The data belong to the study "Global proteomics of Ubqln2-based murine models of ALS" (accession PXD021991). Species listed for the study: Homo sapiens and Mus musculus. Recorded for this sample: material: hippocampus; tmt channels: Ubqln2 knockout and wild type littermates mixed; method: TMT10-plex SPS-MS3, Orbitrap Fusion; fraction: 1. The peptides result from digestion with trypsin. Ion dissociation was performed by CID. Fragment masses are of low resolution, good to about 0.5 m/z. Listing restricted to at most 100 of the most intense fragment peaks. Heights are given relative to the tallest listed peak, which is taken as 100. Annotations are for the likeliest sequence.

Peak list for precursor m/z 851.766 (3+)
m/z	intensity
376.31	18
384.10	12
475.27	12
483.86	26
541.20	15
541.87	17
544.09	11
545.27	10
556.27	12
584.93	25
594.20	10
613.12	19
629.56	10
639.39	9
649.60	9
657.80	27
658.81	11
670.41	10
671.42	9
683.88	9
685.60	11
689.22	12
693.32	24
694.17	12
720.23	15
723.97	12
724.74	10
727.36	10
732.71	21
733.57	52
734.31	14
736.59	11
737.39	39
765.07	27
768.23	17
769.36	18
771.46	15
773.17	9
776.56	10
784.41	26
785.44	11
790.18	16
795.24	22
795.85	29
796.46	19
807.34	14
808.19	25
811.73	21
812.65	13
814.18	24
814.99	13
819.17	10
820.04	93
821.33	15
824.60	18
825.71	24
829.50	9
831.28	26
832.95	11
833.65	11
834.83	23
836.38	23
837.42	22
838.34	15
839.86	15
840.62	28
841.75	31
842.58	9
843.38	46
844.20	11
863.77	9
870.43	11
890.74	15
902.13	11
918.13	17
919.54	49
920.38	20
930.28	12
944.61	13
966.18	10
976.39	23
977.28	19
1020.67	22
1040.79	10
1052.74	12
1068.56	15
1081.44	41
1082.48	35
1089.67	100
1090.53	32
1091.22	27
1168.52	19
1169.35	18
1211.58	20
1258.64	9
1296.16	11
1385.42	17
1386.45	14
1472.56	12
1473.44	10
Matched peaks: [(670.41, "y8"), (727.36, "y9"), (784.41, "y10"), (1081.44, "y13"), (541.20, "y13++"), (584.93, "y14++"), (734.31, "b4"), (976.39, "b6"), (1089.67, "b7"), (1168.52, "y14 or b8-H2O"), (1082.48, "y13 isotope"), (1090.53, "b7 isotope")]
First choice: (tmt)-M(ox)ELDLELPAGASPAEGGGPGGGGLR
Est. probability: 90%
Explained intensity: 18% | Backbone bonds with an ion: 8 of 24 | Measured neutral mass: 2552.276 Da